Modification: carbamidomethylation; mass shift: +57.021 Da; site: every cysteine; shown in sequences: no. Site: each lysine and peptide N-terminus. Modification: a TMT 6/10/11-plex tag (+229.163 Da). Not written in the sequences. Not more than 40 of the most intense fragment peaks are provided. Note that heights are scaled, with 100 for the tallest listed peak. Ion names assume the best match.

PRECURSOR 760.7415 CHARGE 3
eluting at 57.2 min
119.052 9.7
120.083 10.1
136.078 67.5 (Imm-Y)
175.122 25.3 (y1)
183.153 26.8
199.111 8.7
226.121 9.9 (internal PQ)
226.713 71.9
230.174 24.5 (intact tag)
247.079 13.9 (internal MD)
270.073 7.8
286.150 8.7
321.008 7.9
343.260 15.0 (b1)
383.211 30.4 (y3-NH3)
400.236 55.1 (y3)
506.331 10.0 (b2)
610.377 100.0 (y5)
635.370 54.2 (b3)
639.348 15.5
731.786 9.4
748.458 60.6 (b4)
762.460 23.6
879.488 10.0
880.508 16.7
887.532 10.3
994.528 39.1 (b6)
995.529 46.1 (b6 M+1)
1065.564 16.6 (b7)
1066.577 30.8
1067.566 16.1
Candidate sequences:
- IYELMDAVDDYIPIPQR | secure
PTMs: only the fixed ones
Calculated monoisotopic mass: 2279.1711 Da
Mass error: +13.9 ppm
Matched intensity: 67%
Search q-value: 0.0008

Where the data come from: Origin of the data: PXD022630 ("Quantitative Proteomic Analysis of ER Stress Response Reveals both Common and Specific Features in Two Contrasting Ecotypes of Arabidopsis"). Taxonomy: Arabidopsis thaliana. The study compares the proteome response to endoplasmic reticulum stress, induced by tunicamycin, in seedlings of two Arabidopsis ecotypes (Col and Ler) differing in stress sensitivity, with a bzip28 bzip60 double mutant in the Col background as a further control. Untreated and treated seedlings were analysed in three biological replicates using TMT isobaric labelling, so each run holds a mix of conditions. Sample conditions: material: whole seedlings. Protease used: trypsin. How were the spectra acquired? On Q Exactive, using HCD.